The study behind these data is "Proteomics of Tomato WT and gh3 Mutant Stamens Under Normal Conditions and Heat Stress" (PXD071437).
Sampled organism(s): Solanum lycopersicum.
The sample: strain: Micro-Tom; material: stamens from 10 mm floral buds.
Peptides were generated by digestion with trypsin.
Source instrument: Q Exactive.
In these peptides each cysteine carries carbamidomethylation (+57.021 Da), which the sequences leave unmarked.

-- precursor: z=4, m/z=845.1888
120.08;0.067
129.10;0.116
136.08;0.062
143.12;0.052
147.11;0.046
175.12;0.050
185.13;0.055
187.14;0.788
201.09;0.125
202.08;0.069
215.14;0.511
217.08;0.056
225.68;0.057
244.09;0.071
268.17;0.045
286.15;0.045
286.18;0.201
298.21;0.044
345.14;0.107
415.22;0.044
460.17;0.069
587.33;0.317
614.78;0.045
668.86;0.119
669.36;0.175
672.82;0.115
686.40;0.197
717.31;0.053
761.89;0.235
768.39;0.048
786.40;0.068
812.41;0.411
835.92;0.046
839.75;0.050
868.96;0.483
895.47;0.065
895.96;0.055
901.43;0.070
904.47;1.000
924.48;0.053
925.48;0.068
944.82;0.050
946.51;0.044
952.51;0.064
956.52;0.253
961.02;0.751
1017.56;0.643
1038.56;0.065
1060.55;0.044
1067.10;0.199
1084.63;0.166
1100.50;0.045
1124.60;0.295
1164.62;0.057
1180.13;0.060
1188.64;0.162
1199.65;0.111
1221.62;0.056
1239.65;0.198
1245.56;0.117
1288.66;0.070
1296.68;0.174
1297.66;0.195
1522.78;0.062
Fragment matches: y(1) at 175.12, y(5) at 587.33, y(6) at 686.40, y(9) at 956.52, y(10) at 1084.63, y(11) at 1199.65, y(12)(2+) at 668.86, y(14) at 1522.78, y(14)(2+) at 761.89, y(15)(2+) at 812.41, y(16)(2+) at 868.96, y(17)(2+) at 904.47, y(18)(2+) at 961.02, y(19)(2+) at 1017.56, y(20)(2+) at 1067.10, y(21)(2+) at 1124.60, y(22)(2+) at 1188.64, y(24)(2+) at 1296.68, b(2) at 215.14, b(3) at 286.18, b(4) at 415.22, b(8) at 786.40, b(9) at 901.43, b(12) at 1245.56, y(6)-NH3 at 669.36, y(17)-H2O(2+) at 895.47, y(17)-NH3(2+) at 895.96, y(18)-NH3(2+) at 952.51, y(22)-NH3(2+) at 1180.13, b(3)-H2O at 268.17, b(8)-H2O at 768.39, a(2) at 187.14, int LA at 185.13, int AE at 201.09, int NS at 202.08, int DT at 217.08, int EN at 244.09, int IIA at 298.21, int DTQ at 345.14, int DTQD at 460.17
Peptide candidates:
* TLAENSGLDTQDVIIALTGEHDKGNVVGLNQR 0.99
Modifications: none
Elemental formula: C142H237N43O52
Calculated monoisotopic mass: 3376.7223 Da
Precursor error: +1.1 ppm
Share of listed intensity explained: 83%
Cleavages seen: 21 of 31
From protein: T-complex protein 1 subunit zeta (LOC101258617, A0A3Q7FJZ3)
Organism: Solanum lycopersicum